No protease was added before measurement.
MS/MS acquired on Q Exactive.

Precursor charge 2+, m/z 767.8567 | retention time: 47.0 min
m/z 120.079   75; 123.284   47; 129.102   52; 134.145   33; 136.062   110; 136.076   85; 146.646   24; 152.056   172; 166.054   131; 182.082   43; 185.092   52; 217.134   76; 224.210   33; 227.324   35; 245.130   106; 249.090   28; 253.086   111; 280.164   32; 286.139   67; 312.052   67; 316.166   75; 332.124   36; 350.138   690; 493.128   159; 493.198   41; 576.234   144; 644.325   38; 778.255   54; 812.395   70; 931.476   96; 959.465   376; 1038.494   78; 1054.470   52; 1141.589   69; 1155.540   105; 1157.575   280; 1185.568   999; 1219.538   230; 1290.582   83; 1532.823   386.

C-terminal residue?
M = methionine.

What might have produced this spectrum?
FPAPARDGFPEPSM[Oxidation] - 0.99

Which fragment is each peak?
- imm F, 120.079
- y1, 166.054
- int PS, 185.092
- a2, 217.134
- b2, 245.130
- y2, 253.086
- y3-CH4SO, 286.139
- b3, 316.166
- y3-H2O, 332.124
- y3, 350.138
- y5, 576.234
- b8, 812.395
- a9, 931.476
- b9, 959.465
- y11-CH4SO, 1155.540
- a11, 1157.575
- b11, 1185.568
- y11, 1219.538
- y12, 1290.582

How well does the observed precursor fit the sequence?
Calculated m/z 767.8534 implies an error of +4.3 ppm.